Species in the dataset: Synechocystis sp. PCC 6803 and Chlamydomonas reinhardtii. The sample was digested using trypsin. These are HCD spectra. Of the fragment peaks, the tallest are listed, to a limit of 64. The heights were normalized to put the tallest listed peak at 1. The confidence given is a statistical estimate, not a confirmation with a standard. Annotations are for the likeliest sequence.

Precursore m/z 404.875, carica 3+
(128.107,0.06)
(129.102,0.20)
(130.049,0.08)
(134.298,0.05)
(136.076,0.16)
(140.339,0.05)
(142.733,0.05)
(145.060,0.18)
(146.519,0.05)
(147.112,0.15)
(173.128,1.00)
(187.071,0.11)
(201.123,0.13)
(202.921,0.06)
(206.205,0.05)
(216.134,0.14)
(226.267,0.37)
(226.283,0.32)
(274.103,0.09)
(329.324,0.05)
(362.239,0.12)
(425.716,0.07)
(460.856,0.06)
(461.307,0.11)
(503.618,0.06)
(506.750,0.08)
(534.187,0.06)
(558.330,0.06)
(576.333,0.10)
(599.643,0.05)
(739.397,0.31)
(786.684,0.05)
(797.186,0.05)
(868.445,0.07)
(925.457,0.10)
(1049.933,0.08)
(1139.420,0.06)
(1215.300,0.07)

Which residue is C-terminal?
Lysine, i.e. K.

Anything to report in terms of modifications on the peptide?
No.

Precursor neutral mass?
1211.603 Da = 3 × (m/z − 1.00728).

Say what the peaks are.
147.112: y1
362.239: y3
461.307: y4
576.333: y5
739.397: y6
868.445: y7
925.457: y8
506.750: y9++
201.123: b2
129.102: y1-H2O
425.716: y7-H2O++
173.128: a2
145.060: internal SG
187.071: internal GE
216.134: internal SK
274.103: internal SGE
136.076: immonium Y

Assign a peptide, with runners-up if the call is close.
SISGEYDVSKK, probability 99%